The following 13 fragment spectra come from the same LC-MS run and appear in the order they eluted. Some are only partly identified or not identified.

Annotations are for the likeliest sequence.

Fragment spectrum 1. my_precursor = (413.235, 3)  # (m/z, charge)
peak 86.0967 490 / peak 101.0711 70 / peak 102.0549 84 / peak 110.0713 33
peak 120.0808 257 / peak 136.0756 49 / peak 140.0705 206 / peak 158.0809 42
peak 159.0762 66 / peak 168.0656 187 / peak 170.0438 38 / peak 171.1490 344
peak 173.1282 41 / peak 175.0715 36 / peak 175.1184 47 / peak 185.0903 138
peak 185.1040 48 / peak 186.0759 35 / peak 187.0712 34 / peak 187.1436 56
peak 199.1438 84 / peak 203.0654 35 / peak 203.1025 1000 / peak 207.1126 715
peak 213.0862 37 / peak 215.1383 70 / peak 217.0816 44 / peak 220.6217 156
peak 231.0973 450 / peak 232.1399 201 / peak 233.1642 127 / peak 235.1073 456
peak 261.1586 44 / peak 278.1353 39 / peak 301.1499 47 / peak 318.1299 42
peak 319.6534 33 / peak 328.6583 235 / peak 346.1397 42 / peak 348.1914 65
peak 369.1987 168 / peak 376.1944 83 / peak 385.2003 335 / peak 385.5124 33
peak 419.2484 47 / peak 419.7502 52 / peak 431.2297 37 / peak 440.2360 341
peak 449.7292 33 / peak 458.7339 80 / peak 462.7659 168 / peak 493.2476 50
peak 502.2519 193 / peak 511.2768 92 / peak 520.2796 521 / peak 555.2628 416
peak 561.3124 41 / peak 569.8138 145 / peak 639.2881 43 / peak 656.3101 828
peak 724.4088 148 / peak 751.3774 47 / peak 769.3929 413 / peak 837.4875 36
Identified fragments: y10²⁺ = 520.2796, imm L/I = 86.0967, a2 = 171.1490, y9²⁺ = 462.7659, y7 = 724.4088, y11²⁺ = 569.8138, y10-H2O²⁺ = 511.2768, b2 = 199.1438, y3 = 301.1499, y8²⁺ = 419.2484, y8 = 837.4875
Possible identities:
- VVDSLGRPID[Dehydrated]GK (more likely than not)
Observed mass: 1236.683 Da

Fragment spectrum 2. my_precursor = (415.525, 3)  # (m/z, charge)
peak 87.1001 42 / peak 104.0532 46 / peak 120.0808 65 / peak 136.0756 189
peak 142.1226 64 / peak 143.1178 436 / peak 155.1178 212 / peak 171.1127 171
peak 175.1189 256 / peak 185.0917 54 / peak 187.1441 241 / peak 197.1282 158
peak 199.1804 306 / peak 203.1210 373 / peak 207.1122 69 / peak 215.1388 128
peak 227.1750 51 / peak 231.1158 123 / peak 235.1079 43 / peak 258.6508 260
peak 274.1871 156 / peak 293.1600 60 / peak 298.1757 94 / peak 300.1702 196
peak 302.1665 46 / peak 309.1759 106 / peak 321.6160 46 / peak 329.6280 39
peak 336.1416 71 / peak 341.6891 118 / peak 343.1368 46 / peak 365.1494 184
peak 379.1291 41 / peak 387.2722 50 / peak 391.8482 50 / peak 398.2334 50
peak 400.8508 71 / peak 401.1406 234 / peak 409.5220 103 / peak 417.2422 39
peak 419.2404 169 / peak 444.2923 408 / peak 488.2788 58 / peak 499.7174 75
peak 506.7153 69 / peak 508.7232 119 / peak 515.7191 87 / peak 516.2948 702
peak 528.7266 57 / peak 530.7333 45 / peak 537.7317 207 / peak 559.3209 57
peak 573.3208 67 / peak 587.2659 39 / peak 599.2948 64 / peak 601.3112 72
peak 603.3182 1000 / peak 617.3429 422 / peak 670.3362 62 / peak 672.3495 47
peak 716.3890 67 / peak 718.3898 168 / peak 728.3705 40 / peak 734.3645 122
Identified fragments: a2 = 143.1178, y4 = 444.2923, y1 = 175.1189, y10²⁺ = 537.7317, b2 = 171.1127, y2 = 274.1871, p-H2O³⁺ = 409.5220, y10-H2O²⁺ = 528.7266, y11³⁺ = 391.8482, y3 = 387.2722, imm M = 104.0532, y11²⁺ = 587.2659
Possible identities:
- AVAMSSTDGLVR + a calcium ion in place of two protons (+37.947 Da) (site open) (highly likely)
Protein match: ATP synthase subunit beta (atpD, P26527)
Observed mass: 1243.553 Da

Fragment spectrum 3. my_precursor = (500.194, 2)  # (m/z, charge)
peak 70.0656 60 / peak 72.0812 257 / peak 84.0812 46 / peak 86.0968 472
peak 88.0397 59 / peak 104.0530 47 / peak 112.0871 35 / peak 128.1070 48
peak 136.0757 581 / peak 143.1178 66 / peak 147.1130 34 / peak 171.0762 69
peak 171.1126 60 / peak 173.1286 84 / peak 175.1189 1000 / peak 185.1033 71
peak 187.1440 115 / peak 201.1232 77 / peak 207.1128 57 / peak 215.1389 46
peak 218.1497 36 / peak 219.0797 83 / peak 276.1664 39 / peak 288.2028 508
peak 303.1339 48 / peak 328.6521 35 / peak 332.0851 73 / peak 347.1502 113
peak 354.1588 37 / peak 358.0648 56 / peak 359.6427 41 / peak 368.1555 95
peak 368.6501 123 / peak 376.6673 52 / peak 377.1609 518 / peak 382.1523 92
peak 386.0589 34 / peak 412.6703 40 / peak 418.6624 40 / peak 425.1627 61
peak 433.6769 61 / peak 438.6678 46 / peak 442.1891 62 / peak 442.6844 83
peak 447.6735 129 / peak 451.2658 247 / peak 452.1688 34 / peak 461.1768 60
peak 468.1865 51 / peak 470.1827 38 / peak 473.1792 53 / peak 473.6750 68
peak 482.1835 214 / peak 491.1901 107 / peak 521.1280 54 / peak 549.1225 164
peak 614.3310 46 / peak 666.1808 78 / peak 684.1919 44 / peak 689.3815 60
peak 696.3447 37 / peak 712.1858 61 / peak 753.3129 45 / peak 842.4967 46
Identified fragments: y1 = 175.1189, imm Y = 136.0757, y5²⁺ = 377.1609, y2 = 288.2028, imm L/I = 86.0968, y3 = 451.2658, b4 = 549.1225, y5-NH3²⁺ = 368.6501, p-H2O²⁺ = 491.1901, y5-H2O²⁺ = 368.1555, a2 = 219.0797, y6²⁺ = 442.6844, y6-H2O²⁺ = 433.6769, b5 = 712.1858, a1 = 88.0397, a3 = 358.0648, a4 = 521.1280, imm M = 104.0530, y4 = 614.3310, y5 = 753.3129, a5 = 684.1919, imm R-NH3 = 112.0871, b3 = 386.0589
Possible identities:
- DMDYYLR with an aluminium ion in place of three protons (+23.958 Da) (unlocalised) (highly likely)
Observed mass: 998.373 Da

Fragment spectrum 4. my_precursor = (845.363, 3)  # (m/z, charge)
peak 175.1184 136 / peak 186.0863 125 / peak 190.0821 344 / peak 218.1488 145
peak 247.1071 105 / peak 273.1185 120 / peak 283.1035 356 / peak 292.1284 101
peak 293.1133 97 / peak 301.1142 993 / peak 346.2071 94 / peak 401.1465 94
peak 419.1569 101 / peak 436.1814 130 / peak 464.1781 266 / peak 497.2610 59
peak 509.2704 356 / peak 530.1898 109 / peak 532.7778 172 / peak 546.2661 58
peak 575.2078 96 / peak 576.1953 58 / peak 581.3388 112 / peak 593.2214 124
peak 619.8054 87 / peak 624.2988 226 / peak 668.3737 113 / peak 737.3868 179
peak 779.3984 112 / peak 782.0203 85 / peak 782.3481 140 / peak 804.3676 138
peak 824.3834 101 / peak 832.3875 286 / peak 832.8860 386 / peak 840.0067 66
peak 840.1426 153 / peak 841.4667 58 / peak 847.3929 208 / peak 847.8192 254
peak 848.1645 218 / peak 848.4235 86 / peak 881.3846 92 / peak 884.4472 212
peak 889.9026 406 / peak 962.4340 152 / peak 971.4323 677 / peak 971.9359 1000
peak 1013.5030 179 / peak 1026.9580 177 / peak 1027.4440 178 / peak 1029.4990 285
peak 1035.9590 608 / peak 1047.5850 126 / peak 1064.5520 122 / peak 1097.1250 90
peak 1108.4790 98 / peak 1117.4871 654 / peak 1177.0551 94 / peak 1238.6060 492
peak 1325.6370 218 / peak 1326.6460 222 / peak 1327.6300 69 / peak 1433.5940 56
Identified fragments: y17²⁺ 13C = 971.9359, b3 = 301.1142, y17²⁺ = 971.4323, y19²⁺ = 1117.4871, y18²⁺ = 1035.9590, y10 = 1238.6060, y16²⁺ = 889.9026, y15²⁺ 13C = 832.8860, y4 = 509.2704, b3-H2O = 283.1035, y15²⁺ = 832.3875, b4 = 464.1781, y5 = 624.2988, y11 13C = 1326.6460, y11 = 1325.6370, y7 = 884.4472, y8 = 1013.5030, y6 = 737.3868, y18-NH3²⁺ = 1027.4440, y18-H2O²⁺ = 1026.9580, y17-H2O²⁺ = 962.4340, y2 = 218.1488, a4 = 436.1814, internal GQ = 186.0863, b5 = 593.2214, a3 = 273.1185, internal QY = 292.1284, y19-H2O²⁺ = 1108.4790, internal YE = 293.1133, b5-H2O = 575.2078, y3 = 346.2071, y16-NH3²⁺ = 881.3846, y10²⁺ = 619.8054, b5-NH3 = 576.1953
Possible identities:
- N[Deamidated]GQYEYDGGSHSPQEFIDYQAK (highly likely)
Formula: C111H152N28O41
Share of listed intensity explained: 71%
Backbone bonds with an ion: 14 of 21
Protein match: Enolase (eno, P77972)
Observed mass: 2533.067 Da

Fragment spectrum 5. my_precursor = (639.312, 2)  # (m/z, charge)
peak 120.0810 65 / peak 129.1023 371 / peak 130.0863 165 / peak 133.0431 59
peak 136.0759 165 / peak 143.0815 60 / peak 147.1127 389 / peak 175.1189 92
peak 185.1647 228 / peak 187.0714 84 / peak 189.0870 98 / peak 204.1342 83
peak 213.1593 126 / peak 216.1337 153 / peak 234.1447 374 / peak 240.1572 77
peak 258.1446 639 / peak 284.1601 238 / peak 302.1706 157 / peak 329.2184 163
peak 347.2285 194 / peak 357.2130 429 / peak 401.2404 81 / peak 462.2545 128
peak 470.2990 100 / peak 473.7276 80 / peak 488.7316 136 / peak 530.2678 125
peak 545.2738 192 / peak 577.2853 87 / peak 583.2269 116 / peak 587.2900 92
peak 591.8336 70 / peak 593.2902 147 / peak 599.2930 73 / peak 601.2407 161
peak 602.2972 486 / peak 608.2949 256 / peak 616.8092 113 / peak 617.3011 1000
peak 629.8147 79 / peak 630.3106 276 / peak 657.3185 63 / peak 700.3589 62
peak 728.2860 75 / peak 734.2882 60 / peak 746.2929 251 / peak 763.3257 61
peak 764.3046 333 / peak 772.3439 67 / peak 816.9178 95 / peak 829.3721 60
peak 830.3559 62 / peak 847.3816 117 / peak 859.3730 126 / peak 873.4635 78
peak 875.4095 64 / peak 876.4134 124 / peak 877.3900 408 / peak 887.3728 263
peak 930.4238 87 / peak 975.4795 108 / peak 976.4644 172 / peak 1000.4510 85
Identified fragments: y7 = 877.3900, y1 = 147.1127, y2 = 234.1447, y1-H2O = 129.1023, y6 = 764.3046, p-H2O²⁺ = 630.3106, y6-H2O = 746.2929, b3-H2O = 284.1601, internal LV-CO = 185.1647, y3 = 347.2285, y9²⁺ = 545.2738, y8 = 976.4644, y1-NH3 = 130.0863, imm Y = 136.0759, y3-H2O = 329.2184, y5 = 601.2407, b3 = 302.1706, y2-H2O = 216.1337, y8²⁺ = 488.7316, y4 = 462.2545, internal LV = 213.1593, y7-H2O = 859.3730, y5-H2O = 583.2269, b2 = 189.0870, y10-NH3²⁺ = 587.2900, b4 = 401.2404
Possible identities:
- STLVIYDDLSK plus an aluminium ion in place of three protons (+23.958 Da), site not determined (highly likely)
Protein match: ATP synthase subunit alpha (atpA, P27179)
Observed mass: 1276.609 Da

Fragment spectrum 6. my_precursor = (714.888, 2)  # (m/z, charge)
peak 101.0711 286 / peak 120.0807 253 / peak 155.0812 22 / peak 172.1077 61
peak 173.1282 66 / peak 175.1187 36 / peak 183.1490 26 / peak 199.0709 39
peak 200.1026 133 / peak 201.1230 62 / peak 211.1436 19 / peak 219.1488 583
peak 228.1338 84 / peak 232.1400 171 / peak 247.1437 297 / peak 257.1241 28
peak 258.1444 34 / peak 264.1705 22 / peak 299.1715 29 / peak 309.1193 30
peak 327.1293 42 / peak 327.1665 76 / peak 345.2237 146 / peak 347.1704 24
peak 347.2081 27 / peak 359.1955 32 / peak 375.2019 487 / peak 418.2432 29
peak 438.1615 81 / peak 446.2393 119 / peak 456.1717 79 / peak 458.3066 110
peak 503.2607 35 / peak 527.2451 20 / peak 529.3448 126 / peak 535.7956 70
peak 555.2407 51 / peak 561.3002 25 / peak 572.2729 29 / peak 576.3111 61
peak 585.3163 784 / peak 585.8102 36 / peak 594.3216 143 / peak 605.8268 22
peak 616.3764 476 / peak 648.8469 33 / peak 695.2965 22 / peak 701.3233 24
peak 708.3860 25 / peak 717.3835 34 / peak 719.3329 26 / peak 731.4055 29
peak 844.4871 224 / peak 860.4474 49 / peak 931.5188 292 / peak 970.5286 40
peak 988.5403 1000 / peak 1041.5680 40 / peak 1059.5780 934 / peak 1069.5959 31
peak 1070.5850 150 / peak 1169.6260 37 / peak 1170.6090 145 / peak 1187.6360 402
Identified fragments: y10 = 1070.5850, y10²⁺ = 535.7956, a2 = 173.1282, b2 = 201.1230, y8 = 860.4474, y1 = 175.1187, b3 = 258.1444, b4 = 359.1955, y7 = 731.4055, y5 = 561.3002, y12-H2O²⁺ = 605.8268
Possible identities:
- SLGTPIEAVAQ[Deamidated]SVR (about even)
Observed mass: 1427.761 Da

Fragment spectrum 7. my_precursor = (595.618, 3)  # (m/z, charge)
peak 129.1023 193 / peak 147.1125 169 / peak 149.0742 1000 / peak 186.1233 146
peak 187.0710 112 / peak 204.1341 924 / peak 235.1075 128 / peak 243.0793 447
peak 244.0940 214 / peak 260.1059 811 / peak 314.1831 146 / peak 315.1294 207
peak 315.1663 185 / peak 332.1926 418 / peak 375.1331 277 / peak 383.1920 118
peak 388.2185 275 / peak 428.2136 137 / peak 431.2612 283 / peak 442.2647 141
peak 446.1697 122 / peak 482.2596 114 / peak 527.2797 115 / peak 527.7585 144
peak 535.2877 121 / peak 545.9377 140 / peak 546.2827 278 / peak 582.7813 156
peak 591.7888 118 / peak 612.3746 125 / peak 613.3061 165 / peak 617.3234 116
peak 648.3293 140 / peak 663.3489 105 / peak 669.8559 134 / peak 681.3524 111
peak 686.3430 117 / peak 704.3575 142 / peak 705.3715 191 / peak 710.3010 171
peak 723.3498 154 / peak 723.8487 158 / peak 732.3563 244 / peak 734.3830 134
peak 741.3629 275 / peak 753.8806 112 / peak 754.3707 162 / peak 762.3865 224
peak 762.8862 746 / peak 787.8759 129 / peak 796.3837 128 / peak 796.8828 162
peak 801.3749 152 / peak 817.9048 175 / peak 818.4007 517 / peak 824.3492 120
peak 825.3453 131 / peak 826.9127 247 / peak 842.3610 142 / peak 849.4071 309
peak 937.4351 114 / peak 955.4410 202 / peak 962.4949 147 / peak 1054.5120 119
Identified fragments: none made
Possible identities: no confident match
Observed mass: 1783.832 Da

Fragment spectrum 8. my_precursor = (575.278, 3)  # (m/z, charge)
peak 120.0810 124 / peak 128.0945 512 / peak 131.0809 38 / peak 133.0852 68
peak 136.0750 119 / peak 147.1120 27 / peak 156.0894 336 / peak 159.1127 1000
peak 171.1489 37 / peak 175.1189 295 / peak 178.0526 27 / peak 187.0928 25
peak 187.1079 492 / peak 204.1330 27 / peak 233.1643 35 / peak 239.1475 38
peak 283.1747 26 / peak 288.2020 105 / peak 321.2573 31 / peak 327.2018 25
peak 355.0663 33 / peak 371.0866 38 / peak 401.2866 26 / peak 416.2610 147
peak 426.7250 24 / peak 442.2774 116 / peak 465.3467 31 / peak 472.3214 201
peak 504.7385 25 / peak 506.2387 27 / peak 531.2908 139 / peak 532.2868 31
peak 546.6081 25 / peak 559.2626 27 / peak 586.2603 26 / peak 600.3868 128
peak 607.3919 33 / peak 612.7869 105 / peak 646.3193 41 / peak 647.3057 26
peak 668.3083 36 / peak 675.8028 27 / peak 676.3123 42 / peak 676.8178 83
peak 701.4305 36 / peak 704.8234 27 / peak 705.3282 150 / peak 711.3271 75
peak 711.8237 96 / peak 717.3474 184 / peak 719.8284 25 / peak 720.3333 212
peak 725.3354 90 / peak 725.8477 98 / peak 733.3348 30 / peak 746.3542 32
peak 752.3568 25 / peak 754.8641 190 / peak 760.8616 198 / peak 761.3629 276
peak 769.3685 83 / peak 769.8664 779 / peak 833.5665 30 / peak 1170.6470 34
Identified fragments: none made
Possible identities: unassigned
Observed mass: 1722.812 Da

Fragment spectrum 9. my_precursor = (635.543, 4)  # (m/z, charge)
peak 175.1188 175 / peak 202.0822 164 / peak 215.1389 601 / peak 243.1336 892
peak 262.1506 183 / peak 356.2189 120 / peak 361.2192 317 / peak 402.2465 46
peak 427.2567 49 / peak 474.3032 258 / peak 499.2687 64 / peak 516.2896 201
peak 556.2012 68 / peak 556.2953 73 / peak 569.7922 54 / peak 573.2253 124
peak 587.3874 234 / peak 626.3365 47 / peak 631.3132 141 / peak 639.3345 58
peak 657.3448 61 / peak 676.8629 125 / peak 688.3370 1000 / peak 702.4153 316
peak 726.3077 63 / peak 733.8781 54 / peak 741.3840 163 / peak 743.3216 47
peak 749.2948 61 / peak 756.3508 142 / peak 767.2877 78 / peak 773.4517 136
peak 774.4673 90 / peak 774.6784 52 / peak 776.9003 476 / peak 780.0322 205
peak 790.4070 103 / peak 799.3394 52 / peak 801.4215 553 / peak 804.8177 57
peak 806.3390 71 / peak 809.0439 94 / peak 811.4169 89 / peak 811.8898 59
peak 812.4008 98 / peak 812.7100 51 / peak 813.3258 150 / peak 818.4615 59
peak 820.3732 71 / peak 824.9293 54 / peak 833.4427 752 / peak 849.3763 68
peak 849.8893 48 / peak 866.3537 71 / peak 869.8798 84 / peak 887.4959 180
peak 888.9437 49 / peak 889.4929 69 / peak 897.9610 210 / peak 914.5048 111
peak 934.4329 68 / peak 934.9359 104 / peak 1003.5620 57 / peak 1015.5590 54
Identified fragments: y6 = 688.3370, y7 = 801.4215, y4 = 516.2896, y1 = 175.1188, b2 = 202.0822, y5 = 631.3132, b6 = 573.2253, y8 = 914.5048, y16²⁺ 13C = 934.9359, y16²⁺ = 934.4329, y14²⁺ = 849.3763, b6-NH3 = 556.2012, b8-NH3 = 726.3077, y11-H2O²⁺ = 626.3365, y3 = 402.2465
Possible identities:
- NSAGNEVAVTC[Carbamidomethyl]EVQQLLGDNQVR plus a calcium ion in place of two protons (+37.947 Da), site not determined (highly likely)
Protein match: ATP synthase subunit beta (atpD, P26527)
Observed mass: 2538.143 Da

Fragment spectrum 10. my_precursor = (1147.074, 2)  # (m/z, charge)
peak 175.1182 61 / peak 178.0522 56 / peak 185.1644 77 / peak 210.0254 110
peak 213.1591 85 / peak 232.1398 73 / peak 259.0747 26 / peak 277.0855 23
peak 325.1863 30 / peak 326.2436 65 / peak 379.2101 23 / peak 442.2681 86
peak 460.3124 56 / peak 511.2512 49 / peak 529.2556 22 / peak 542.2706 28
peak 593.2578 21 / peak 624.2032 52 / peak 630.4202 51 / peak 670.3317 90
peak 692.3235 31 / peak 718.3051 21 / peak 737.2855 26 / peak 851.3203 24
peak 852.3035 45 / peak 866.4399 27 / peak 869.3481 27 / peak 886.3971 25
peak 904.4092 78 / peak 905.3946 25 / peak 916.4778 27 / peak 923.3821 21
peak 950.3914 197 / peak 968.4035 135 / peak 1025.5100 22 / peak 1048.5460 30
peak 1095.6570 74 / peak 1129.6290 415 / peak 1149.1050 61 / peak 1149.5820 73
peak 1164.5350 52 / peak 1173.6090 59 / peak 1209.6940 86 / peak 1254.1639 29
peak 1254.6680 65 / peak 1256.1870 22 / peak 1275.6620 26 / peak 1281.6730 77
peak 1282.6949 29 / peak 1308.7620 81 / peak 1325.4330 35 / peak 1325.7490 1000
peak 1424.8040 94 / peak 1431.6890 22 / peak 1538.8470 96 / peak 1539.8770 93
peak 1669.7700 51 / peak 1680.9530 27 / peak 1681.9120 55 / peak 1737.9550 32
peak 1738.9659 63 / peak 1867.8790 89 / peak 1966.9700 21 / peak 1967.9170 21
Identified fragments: y13 = 1325.7490, y11 = 1129.6290, b8-H2O = 950.3914, b8 = 968.4035, y15 = 1538.8470, y14 = 1424.8040, internal VL = 213.1591, b8-CH4SO = 904.4092, internal VL-CO = 185.1644, y17 = 1738.9659, y4 = 460.3124, b5-H2O = 624.2032, b10 = 1164.5350, y6 = 630.4202, b7-NH3 = 852.3035, b7 = 869.3481, b2-H2O = 259.0747, b6-H2O = 737.2855, b7-H2O = 851.3203, b2 = 277.0855
Possible identities:
- EM[Oxidation]YN[Deamidated]SLNVPVPGMVDAVTVLK (highly likely)
Formula: C101H165N23O33S2
Share of listed intensity explained: 56%
Backbone bonds with an ion: 8 of 20
Protein match: Allophycocyanin subunit alpha-B (apcD, P72870)
Observed mass: 2292.133 Da

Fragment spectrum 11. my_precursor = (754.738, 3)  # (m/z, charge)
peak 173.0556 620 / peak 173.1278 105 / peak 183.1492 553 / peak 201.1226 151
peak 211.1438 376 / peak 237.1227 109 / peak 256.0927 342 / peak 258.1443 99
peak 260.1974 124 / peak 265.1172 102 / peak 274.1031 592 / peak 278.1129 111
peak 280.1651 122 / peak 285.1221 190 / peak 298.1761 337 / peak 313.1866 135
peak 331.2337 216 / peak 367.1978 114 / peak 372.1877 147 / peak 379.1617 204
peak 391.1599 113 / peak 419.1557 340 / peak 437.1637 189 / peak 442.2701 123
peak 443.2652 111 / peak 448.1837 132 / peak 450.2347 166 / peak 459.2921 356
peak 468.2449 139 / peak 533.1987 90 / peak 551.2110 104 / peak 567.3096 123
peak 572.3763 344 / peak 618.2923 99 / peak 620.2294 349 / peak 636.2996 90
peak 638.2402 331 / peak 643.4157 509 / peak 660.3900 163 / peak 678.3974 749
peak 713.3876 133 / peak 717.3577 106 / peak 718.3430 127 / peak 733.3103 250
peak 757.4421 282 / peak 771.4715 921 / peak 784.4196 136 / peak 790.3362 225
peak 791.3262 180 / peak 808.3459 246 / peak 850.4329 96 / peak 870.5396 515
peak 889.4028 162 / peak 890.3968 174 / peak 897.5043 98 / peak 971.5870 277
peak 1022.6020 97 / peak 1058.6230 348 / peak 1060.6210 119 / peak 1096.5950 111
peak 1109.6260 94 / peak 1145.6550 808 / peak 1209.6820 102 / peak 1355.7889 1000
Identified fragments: y13 = 1355.7889, y7 = 771.4715, y11 = 1145.6550, y13²⁺ = 678.3974, b1 = 173.0556, b2 = 274.1031, internal PI-CO = 183.1492, y8 = 870.5396, y6 = 643.4157, internal PI = 211.1438, y4 = 459.2921, b5-H2O = 620.2294, y10 = 1058.6230, y5 = 572.3763, b2-H2O = 256.0927, b3-H2O = 419.1557, internal PIS = 298.1761, b5 = 638.2402, y9 = 971.5870, b6-H2O = 733.3103, b7 = 808.3459, b7-H2O = 790.3362, y3 = 331.2337, internal TYN = 379.1617, b3 = 437.1637, b7-NH3 = 791.3262, b8-NH3 = 890.3968, b8-H2O = 889.4028, internal SL = 201.1226, internal NSLG = 372.1877, internal QAI = 313.1866, y2 = 260.1974, y4-NH3 = 442.2701, internal PIS-H2O = 280.1651, internal YN = 278.1129, internal TY-CO = 237.1227, internal SL-CO = 173.1278, b4 = 551.2110, internal TY = 265.1172, internal SLG = 258.1443, b4-H2O = 533.1987
Possible identities:
- [Carbamyl]-ETYNSLGVPISSTVQAIQAIK (highly likely)
Formula: C99H164N26O34
Share of listed intensity explained: 82%
Backbone bonds with an ion: 17 of 20
Protein match: Allophycocyanin beta chain (apcB, Q01952)
Observed mass: 2261.192 Da

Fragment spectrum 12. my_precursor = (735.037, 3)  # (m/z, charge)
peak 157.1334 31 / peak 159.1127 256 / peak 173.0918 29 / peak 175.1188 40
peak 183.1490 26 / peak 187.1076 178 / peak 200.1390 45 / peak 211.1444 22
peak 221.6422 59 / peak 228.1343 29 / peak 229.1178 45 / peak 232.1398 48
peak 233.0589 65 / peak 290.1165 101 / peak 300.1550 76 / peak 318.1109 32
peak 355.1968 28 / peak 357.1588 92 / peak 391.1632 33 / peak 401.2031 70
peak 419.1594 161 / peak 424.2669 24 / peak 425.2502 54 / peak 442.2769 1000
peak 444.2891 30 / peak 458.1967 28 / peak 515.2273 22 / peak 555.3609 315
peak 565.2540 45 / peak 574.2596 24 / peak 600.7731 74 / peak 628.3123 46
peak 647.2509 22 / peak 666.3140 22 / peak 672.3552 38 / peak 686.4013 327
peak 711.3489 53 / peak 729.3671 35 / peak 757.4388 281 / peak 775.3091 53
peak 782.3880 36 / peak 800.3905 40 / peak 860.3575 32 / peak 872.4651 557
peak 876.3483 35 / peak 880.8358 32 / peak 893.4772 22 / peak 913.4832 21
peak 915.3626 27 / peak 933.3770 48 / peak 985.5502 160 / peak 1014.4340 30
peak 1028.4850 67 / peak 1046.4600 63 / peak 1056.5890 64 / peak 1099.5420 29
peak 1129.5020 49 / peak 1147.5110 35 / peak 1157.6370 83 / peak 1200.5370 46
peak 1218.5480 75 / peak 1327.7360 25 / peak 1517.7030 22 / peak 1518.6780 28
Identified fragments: y4 = 442.2769, y8 = 872.4651, y6 = 686.4013, y5 = 555.3609, y7 = 757.4388, a2 = 159.1127, b2 = 187.1076, b4 = 419.1594, y9 = 985.5502, b3 = 290.1165, internal PMQ = 357.1588, y11 = 1157.6370, internal AID = 300.1550, b12 = 1218.5480, internal TAID = 401.2031, internal CE = 233.0589, y10 = 1056.5890, b10 = 1046.4600, y4²⁺ = 221.6422, y4-NH3 = 425.2502, b7 = 775.3091, b11-H2O = 1129.5020, b9 = 933.3770, y2 = 232.1398, internal PMQTGI = 628.3123, b12-H2O = 1200.5370, internal ID = 229.1178, y1 = 175.1188, b11 = 1147.5110, a4 = 391.1632, internal DAM = 318.1109, internal TA = 173.0918, b9-H2O = 915.3626, internal IP-CO = 183.1490, y13 = 1327.7360, y4-H2O = 424.2669, internal PMQTG = 515.2273, internal IP = 211.1444, b6 = 647.2509, b15 = 1517.7030
Possible identities:
- SVCEPMQTGITAIDAMIPIGR (almost certain)
Formula: C93H159N25O30S3
Share of listed intensity explained: 85%
Backbone bonds with an ion: 17 of 20
Protein match: ATP synthase subunit alpha (atpA, P27179)
Observed mass: 2202.089 Da

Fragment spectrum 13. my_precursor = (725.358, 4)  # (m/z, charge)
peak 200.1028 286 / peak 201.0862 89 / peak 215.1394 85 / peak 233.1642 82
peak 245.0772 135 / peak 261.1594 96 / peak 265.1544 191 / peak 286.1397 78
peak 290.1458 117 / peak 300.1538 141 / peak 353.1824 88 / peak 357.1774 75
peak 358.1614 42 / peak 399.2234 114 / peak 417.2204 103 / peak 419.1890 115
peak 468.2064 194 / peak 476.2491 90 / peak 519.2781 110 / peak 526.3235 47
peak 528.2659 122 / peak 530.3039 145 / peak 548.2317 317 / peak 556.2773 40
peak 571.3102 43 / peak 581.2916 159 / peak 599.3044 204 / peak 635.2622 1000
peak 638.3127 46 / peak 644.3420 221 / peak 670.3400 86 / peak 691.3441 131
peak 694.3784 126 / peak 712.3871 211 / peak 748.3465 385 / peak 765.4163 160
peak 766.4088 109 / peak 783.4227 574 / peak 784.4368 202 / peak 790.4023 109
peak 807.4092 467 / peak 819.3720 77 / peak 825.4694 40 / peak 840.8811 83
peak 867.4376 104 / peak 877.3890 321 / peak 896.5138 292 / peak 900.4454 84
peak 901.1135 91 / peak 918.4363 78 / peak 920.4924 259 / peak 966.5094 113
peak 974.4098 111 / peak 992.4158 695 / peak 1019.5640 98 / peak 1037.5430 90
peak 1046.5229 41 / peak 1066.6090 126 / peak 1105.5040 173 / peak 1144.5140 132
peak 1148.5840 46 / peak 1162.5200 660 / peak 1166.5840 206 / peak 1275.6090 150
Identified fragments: y6 = 807.4092, b2 = 200.1028, y7 = 920.4924, y5 = 644.3420, y4 = 530.3039, y3 = 417.2204, y8 = 1019.5640, y23³⁺ = 900.4454, b15²⁺ = 840.8811, b5 = 556.2773
Possible identities:
- AQEQVLSTRPFADALAQVLYNLQNR + an iron(III) ion in place of three protons (+52.911 Da) (site open) (about even)
Observed mass: 2897.403 Da

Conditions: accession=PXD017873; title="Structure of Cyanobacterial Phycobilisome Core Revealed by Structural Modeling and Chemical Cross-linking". Derived from Synechocystis sp. PCC 6803 substr. GT-S. The study aims to model the structure of the cyanobacterial phycobilisome core and its coupling to the photosystems. Isolated phycobilisome core preparations were cross-linked with an isotope-coded cross-linker, and the cross-links were identified by mass spectrometry. The cross-link restraints were combined with homology modeling. Recorded for this sample: treatment: BS3 chemical cross-linking. Protease: trypsin. Tandem mass spectra were obtained on Q Exactive HF.